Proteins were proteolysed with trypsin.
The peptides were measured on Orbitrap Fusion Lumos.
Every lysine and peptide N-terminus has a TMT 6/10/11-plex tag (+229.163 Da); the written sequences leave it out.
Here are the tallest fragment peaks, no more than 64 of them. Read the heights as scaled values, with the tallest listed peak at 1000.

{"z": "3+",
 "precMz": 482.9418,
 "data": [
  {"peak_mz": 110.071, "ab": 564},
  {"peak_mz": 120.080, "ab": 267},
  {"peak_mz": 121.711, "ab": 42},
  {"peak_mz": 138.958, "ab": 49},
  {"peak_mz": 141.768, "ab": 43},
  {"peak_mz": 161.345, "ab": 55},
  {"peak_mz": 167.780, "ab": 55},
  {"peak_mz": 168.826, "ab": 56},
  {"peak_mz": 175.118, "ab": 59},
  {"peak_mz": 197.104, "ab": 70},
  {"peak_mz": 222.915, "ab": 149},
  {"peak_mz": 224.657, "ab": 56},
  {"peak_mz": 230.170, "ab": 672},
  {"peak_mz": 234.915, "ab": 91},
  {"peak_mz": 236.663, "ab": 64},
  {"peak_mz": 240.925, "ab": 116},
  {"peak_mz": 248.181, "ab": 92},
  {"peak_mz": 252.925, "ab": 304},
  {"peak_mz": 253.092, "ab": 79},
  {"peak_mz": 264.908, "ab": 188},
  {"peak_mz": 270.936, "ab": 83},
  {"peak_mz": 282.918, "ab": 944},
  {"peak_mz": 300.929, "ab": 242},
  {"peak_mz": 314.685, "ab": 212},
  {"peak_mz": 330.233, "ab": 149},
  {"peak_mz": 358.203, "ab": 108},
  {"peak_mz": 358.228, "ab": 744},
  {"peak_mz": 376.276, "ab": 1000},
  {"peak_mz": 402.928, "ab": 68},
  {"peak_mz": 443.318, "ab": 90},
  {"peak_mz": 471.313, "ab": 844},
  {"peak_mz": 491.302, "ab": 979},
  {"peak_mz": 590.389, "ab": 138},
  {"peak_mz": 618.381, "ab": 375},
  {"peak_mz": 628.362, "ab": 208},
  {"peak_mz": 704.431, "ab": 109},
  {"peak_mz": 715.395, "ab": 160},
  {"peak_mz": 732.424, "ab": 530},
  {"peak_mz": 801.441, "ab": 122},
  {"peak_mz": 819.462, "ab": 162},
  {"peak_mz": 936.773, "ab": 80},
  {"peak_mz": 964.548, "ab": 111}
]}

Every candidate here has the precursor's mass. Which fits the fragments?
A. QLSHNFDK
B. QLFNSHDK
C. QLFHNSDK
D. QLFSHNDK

B
A count of matched b and y ions gives 4 for A, 11 for B, 5 for C and 5 for D.

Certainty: very strong
Peak identities:
- y1, 376.28
- y2, 491.30
- b2, 471.31
- b1, 358.23
- whole tag, 230.17
- Imm-H, 110.07
- b4, 732.42
- b3, 618.38
- Imm-F, 120.08
- y3 2+, 314.69
- y3, 628.36
- b5, 819.46
- y4, 715.40
- a1, 330.23
- a3, 590.39
- b5-H2O, 801.44
- a4, 704.43
- y4 2+, 358.20
- a2, 443.32
- internal-HD, 253.09